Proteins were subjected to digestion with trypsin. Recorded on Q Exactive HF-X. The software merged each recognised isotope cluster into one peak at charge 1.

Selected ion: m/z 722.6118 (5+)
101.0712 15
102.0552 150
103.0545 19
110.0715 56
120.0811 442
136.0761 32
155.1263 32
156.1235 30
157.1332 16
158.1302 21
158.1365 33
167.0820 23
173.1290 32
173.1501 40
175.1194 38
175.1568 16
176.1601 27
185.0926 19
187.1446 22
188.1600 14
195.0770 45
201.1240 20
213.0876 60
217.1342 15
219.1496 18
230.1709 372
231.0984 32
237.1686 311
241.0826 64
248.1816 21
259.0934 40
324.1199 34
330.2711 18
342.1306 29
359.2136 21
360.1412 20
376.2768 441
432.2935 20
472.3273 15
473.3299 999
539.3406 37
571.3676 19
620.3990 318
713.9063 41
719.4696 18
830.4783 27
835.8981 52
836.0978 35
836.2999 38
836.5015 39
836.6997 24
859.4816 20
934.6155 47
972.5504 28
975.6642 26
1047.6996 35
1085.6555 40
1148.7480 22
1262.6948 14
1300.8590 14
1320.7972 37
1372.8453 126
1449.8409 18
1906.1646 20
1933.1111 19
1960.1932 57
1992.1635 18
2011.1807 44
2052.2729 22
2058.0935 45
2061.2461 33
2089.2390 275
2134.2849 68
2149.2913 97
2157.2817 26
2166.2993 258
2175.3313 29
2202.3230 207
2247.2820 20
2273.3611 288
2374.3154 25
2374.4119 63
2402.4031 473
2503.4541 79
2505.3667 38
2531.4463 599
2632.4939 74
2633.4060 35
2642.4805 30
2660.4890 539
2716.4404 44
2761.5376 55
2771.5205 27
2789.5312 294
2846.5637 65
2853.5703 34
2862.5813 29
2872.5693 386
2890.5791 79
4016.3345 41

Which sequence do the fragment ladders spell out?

Precursor: m/z 722.6118; charge: 5+; neutral mass: 3608.023 Da.

Beginning at water plus a proton (19.018), read the y ions from the C-terminus:
y1 376.2768: +357.2590 = K(+229.16)
y2 473.3299: +97.0531 = P
y3 620.3990: +147.0691 = F
y4 719.4696: +99.0706 = V
Step from the last y ion to MH+: 2889.56 = a stretch of undetermined residues

In the b series, reading runs from the N-terminus and begins at a proton (1.007):
b1 359.2136: +358.2063 = E with the terminal +229.16
b(n) 1372.8453: +1013.6317 = a stretch of undetermined residues
b(n) 1960.1932: +587.3479 = a stretch of undetermined residues
b(n) 2089.2390: +129.0458 = E
b(n) 2202.3230: +113.0840 = L/I
b(n) 2273.3611: +71.0381 = A
b(n) 2402.4031: +129.0420 = E
b(n) 2531.4463: +129.0432 = E
b(n) 2660.4890: +129.0427 = E
b(n) 2789.5312: +129.0422 = E
b(n) 2890.5791: +101.0479 = T

Combined: (tmt)-E<1013.6317><587.3479>ELAEEEETVFPK(tmt). These steps give only the mass of each gap. Mass does not tell L from I, so L stands for either.

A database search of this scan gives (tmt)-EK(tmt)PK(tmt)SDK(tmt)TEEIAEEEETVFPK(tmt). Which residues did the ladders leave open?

1013.6317 Da is K(tmt)PK(tmt)SD, whose residues add up to 1013.628.
587.3479 Da is K(tmt)TE, whose residues add up to 587.348.
Total: 3608.021 Da calculated, 3608.023 Da from the precursor.

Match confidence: high, 99%
Peak identities:
| m/z | ion |
|---|---|
| 102.0552 | imm E |
| 120.0811 | imm F |
| 173.1290 | internal-TV-CO |
| 201.1240 | internal-TV |
| 213.0876 | internal-TE-H2O |
| 230.1709 | intact tag |
| 231.0984 | internal-TE |
| 237.1686 | y2 2+ |
| 241.0826 | internal-EE-H2O |
| 259.0934 | internal-EE |
| 342.1306 | internal-TEE-H2O |
| 359.2136 | b1 |
| 360.1412 | internal-TEE |
| 376.2768 | y1 |
| 473.3299 | y2 |
| 620.3990 | y3 |
| 719.4696 | y4 |
| 1372.8453 | b6 |
| 1960.1932 | b9 |
| 2061.2461 | a10 |
| 2089.2390 | b10 |
| 2202.3230 | b11 |
| 2273.3611 | b12 |
| 2374.4119 | a13 |
| 2402.4031 | b13 |
| 2503.4541 | a14 |
| 2531.4463 | b14 |
| 2632.4939 | a15 |
| 2642.4805 | b15-H2O |
| 2660.4890 | b15 |
| 2761.5376 | a16 |
| 2771.5205 | b16-H2O |
| 2789.5312 | b16 |
| 2862.5813 | a17 |
| 2872.5693 | b17-H2O |
| 2890.5791 | b17 |